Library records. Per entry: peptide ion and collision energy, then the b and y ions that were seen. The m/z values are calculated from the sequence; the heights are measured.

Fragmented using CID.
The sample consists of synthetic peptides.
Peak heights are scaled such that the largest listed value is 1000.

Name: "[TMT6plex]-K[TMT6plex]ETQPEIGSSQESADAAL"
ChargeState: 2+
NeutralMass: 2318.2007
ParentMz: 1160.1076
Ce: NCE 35
mz: [587.428, 714.909, 716.471, 758.425, 817.518, 822.454, 886.975, 930.491, 945.577, 966.010, 1023.523, 1035.459, 1059.042, 1094.560, 1171.672, 1284.756, 1341.778, 1374.638, 1428.810, 1515.842, 1643.901, 1772.943]
intensity: [40, 10, 40, 20, 40, 60, 240, 110, 350, 110, 1000, 20, 610, 600, 90, 180, 40, 100, 20, 20, 20, 20]
ann: ["b(1)+", "b(9)++", "b(2)+", "b(10)++", "b(3)+", "b(11)++", "b(12)++", "b(13)++", "b(4)+", "b(14)++", "b(15)++", "y(11)+", "b(16)++", "b(17)++", "b(6)+", "b(7)+", "b(8)+", "y(14)+", "b(9)+", "b(10)+", "b(11)+", "b(12)+"]

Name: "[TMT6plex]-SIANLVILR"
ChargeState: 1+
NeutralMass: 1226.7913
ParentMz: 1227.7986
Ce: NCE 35
mz: [401.287, 430.286, 500.355, 501.323, 613.440, 615.366, 727.482, 728.450, 798.520, 827.519, 911.604, 940.603, 1053.687]
intensity: [20, 60, 20, 80, 20, 350, 40, 600, 40, 1000, 50, 930, 830]
ann: ["y(3)+", "b(2)+", "y(4)+", "b(3)+", "y(5)+", "b(4)+", "y(6)+", "b(5)+", "y(7)+", "b(6)+", "y(8)+", "b(7)+", "b(8)+"]

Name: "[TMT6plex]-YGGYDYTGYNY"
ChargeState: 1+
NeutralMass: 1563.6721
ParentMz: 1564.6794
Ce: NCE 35
mz: [450.255, 507.276, 670.340, 785.367, 948.430, 1049.478, 1106.499, 1172.453, 1269.562, 1383.605]
intensity: [20, 40, 90, 1000, 240, 260, 260, 30, 480, 580]
ann: ["b(2)+", "b(3)+", "b(4)+", "b(5)+", "b(6)+", "b(7)+", "b(8)+", "y(10)+", "b(9)+", "b(10)+"]

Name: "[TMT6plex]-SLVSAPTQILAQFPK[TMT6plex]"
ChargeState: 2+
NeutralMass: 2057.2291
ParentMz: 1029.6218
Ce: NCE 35
mz: [317.202, 376.276, 430.286, 473.328, 529.355, 587.363, 616.387, 620.397, 686.414, 687.424, 748.456, 784.477, 819.493, 871.524, 885.524, 932.577, 1013.583, 1045.661, 1126.667, 1173.719, 1239.751, 1274.767, 1310.788, 1371.820, 1438.847, 1442.857, 1529.889, 1585.915, 1628.957, 1682.968, 1742.041]
intensity: [50, 170, 200, 730, 350, 10, 440, 330, 50, 600, 160, 50, 330, 20, 90, 330, 170, 90, 320, 60, 270, 50, 200, 1000, 330, 190, 410, 360, 100, 10, 30]
ann: ["b(1)+", "y(1)+", "b(2)+", "y(2)+", "b(3)+", "y(8)++", "b(4)+", "y(3)+", "y(10)++", "b(5)+", "y(4)+", "b(6)+", "y(5)+", "y(14)++", "b(7)+", "y(6)+", "b(8)+", "y(7)+", "b(9)+", "y(8)+", "b(10)+", "y(9)+", "b(11)+", "y(10)+", "b(12)+", "y(11)+", "y(12)+", "b(13)+", "y(13)+", "b(14)+", "y(14)+"]

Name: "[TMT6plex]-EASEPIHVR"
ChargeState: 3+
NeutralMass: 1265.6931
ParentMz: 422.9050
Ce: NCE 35
mz: [175.119, 206.127, 262.669, 274.187, 311.195, 359.213, 375.716, 411.246, 430.250, 497.264, 517.282, 524.330, 546.798, 621.383, 646.325, 743.377, 856.461]
intensity: [70, 140, 10, 120, 1000, 40, 20, 770, 150, 120, 180, 160, 50, 450, 910, 20, 70]
ann: ["y(1)+", "y(3)++", "y(4)++", "y(2)+", "y(5)++", "b(1)+", "y(6)++", "y(3)+", "b(2)+", "b(7)++", "b(3)+", "y(4)+", "b(8)++", "y(5)+", "b(4)+", "b(5)+", "b(6)+"]

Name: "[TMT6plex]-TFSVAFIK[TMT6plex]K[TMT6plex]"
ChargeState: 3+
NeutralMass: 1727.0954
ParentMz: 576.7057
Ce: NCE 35
mz: [188.642, 331.218, 367.270, 376.276, 423.812, 478.286, 497.347, 532.865, 565.318, 582.399, 625.915, 664.387, 676.921, 699.450, 733.534, 735.424, 846.618, 882.492, 993.686, 995.576, 1064.723, 1163.792, 1250.824, 1397.892]
intensity: [40, 200, 160, 670, 290, 170, 490, 540, 270, 100, 460, 240, 550, 1000, 290, 340, 130, 210, 120, 130, 110, 10, 10, 10]
ann: ["y(1)++", "b(1)+", "y(2)++", "y(1)+", "y(3)++", "b(2)+", "y(4)++", "y(5)++", "b(3)+", "y(6)++", "y(7)++", "b(4)+", "b(8)++", "y(8)++", "y(2)+", "b(5)+", "y(3)+", "b(6)+", "y(4)+", "b(7)+", "y(5)+", "y(6)+", "y(7)+", "y(8)+"]

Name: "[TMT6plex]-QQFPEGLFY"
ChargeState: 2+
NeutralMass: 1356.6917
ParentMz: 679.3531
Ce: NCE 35
mz: [329.150, 442.234, 486.287, 499.255, 628.298, 633.356, 725.350, 859.451, 872.419, 916.473, 1029.557, 1176.625]
intensity: [435, 16, 48, 32, 16, 355, 306, 65, 48, 145, 1000, 48]
ann: ["y(2)+", "y(3)+", "b(2)+", "y(4)+", "y(5)+", "b(3)+", "y(6)+", "b(5)+", "y(7)+", "b(6)+", "b(7)+", "b(8)+"]

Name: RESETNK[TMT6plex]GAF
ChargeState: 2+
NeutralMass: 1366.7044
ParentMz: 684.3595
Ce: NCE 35
mz: [237.123, 286.151, 359.162, 373.183, 502.226, 537.791, 541.788, 566.301, 601.820, 603.273, 606.309, 651.403, 717.316, 765.446, 866.493, 995.536, 1082.568, 1131.596, 1211.611]
intensity: [16, 78, 78, 47, 281, 391, 47, 359, 1000, 297, 172, 531, 47, 78, 250, 31, 109, 16, 500]
ann: ["y(2)+", "b(2)+", "b(6)++", "b(3)+", "b(4)+", "b(7)++", "y(8)++", "b(8)++", "b(9)++", "b(5)+", "y(9)++", "y(4)+", "b(6)+", "y(5)+", "y(6)+", "y(7)+", "y(8)+", "b(8)+", "y(9)+"]

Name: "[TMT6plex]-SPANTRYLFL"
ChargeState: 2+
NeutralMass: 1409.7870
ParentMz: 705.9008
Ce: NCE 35
mz: [279.170, 317.202, 406.737, 428.746, 485.292, 510.277, 566.819, 599.335, 640.353, 711.419, 812.466, 856.484, 926.509, 997.547, 1019.547, 1094.599, 1132.631]
intensity: [60, 340, 10, 260, 90, 90, 350, 150, 520, 30, 60, 30, 50, 40, 10, 1000, 50]
ann: ["y(2)+", "b(1)+", "y(6)++", "b(6)++", "b(3)+", "b(7)++", "b(8)++", "b(4)+", "b(9)++", "y(5)+", "y(6)+", "b(6)+", "y(7)+", "y(8)+", "b(7)+", "y(9)+", "b(8)+"]

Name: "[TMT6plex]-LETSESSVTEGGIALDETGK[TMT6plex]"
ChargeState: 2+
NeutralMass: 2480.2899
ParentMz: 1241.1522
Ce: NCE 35
mz: [376.276, 433.297, 472.297, 534.345, 573.345, 660.377, 663.387, 778.414, 789.419, 846.946, 876.451, 891.498, 911.468, 954.984, 962.536, 963.483, 1062.552, 1075.620, 1132.641, 1163.599, 1189.663, 1292.642, 1318.705, 1349.663, 1406.685, 1419.753, 1518.821, 1519.769, 1590.806, 1605.853, 1692.885, 1703.890, 1818.917, 1821.928, 1908.960, 1947.960]
intensity: [60, 90, 170, 250, 180, 80, 700, 320, 310, 30, 240, 270, 10, 20, 560, 430, 290, 110, 230, 280, 1000, 450, 220, 150, 250, 630, 170, 480, 230, 210, 210, 180, 490, 70, 40, 90]
ann: ["y(1)+", "y(2)+", "b(2)+", "y(3)+", "b(3)+", "b(4)+", "y(4)+", "y(5)+", "b(5)+", "y(15)++", "b(6)+", "y(6)+", "y(16)++", "y(17)++", "y(7)+", "b(7)+", "b(8)+", "y(8)+", "y(9)+", "b(9)+", "y(10)+", "b(10)+", "y(11)+", "b(11)+", "b(12)+", "y(12)+", "y(13)+", "b(13)+", "b(14)+", "y(14)+", "y(15)+", "b(15)+", "b(16)+", "y(16)+", "y(17)+", "b(17)+"]

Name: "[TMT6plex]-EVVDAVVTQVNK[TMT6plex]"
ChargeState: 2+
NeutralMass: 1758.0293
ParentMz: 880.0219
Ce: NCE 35
mz: [359.213, 376.276, 458.281, 459.285, 490.319, 557.350, 589.387, 672.377, 700.919, 717.446, 743.414, 818.493, 842.482, 917.562, 941.551, 1016.630, 1042.598, 1087.667, 1170.657, 1202.694, 1269.725, 1301.763, 1383.768, 1400.831]
intensity: [210, 80, 210, 30, 220, 190, 210, 1000, 20, 150, 380, 500, 540, 510, 360, 220, 110, 800, 90, 270, 120, 180, 60, 110]
ann: ["b(1)+", "y(1)+", "b(2)+", "y(6)++", "y(2)+", "b(3)+", "y(3)+", "b(4)+", "y(11)++", "y(4)+", "b(5)+", "y(5)+", "b(6)+", "y(6)+", "b(7)+", "y(7)+", "b(8)+", "y(8)+", "b(9)+", "y(9)+", "b(10)+", "y(10)+", "b(11)+", "y(11)+"]

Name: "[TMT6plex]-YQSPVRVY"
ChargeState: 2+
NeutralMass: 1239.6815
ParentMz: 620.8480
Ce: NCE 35
mz: [281.150, 393.234, 437.251, 480.777, 521.292, 530.311, 608.324, 633.372, 720.404, 804.445, 848.462]
intensity: [20, 150, 30, 1000, 160, 200, 240, 90, 150, 170, 180]
ann: ["y(2)+", "b(1)+", "y(3)+", "b(6)++", "b(2)+", "b(7)++", "b(3)+", "y(5)+", "y(6)+", "b(5)+", "y(7)+"]

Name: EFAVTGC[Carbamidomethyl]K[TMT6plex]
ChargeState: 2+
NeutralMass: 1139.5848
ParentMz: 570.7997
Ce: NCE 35
mz: [277.118, 348.155, 376.276, 397.226, 432.744, 447.224, 506.278, 536.306, 548.271, 593.328, 605.293, 694.376, 765.324, 793.444, 864.481]
intensity: [40, 180, 400, 70, 140, 240, 110, 200, 810, 540, 60, 1000, 70, 100, 70]
ann: ["b(2)+", "b(3)+", "y(1)+", "y(5)++", "y(6)++", "b(4)+", "y(7)++", "y(2)+", "b(5)+", "y(3)+", "b(6)+", "y(4)+", "b(7)+", "y(5)+", "y(6)+"]

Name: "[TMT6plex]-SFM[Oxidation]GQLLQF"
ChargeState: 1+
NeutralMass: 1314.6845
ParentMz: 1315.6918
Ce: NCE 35
mz: [464.271, 611.306, 668.328, 705.393, 796.386, 852.428, 909.470, 999.497, 1022.554, 1150.613]
intensity: [50, 60, 30, 10, 240, 10, 490, 30, 780, 1000]
ann: ["b(2)+", "b(3)+", "b(4)+", "y(6)+", "b(5)+", "y(7)+", "b(6)+", "y(8)+", "b(7)+", "b(8)+"]